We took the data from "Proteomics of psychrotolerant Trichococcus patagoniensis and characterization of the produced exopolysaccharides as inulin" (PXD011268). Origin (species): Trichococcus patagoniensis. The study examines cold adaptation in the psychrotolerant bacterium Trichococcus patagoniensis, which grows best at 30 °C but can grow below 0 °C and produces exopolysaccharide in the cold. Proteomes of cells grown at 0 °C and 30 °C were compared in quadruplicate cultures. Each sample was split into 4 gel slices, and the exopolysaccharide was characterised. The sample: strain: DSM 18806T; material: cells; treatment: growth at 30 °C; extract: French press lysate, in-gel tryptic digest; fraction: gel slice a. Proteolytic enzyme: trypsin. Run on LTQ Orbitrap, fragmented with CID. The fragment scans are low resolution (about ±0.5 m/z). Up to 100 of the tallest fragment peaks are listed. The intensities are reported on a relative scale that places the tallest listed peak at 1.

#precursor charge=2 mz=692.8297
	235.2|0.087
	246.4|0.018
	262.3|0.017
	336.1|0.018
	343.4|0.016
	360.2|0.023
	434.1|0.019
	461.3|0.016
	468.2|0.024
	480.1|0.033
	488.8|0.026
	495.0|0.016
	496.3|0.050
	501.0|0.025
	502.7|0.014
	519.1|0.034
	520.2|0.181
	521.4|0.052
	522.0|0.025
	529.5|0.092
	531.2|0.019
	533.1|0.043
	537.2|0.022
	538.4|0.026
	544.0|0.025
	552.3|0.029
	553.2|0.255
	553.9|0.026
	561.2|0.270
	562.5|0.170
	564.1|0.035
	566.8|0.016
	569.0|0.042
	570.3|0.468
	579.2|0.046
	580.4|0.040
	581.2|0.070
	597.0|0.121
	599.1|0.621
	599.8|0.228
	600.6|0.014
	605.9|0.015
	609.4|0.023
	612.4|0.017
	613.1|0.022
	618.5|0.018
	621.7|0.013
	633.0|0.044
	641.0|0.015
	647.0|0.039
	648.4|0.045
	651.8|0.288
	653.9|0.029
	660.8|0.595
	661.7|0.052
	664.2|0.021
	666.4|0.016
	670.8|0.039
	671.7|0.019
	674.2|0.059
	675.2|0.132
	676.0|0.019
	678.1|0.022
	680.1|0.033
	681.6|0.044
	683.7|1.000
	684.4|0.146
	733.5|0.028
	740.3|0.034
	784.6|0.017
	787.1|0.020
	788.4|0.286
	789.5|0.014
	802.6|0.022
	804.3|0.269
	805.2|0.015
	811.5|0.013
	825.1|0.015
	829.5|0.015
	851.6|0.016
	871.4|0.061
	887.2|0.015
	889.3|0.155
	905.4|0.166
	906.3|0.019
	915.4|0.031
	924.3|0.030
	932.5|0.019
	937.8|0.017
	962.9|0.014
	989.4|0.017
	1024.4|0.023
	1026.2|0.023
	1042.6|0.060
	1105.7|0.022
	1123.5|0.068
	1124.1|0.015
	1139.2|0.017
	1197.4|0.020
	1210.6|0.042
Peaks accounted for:
  683.7 prec-H2O++
  788.4 y7
  553.2 y10-H2O++
  562.5 y10++
  889.3 y8
  597.0 b5
  1123.5 y10
  871.4 y8-H2O
  674.2 y6-NH3
  496.3 b4
  579.2 b5-H2O
  569.0 a5
  1210.6 b11
  924.3 b8
  468.2 a4
  360.2 y3
  789.5 y7 isotope
Sequence: M(ox)NPHTPMVTGQR
Est. probability: 60%
Next best: MNPHTPM(ox)VTGQR (35%)
Protein match: V-type ATP synthase alpha chain (atpA, A0A2T5IRF4) | Protein positions: 203-214 | Species: Trichococcus patagoniensis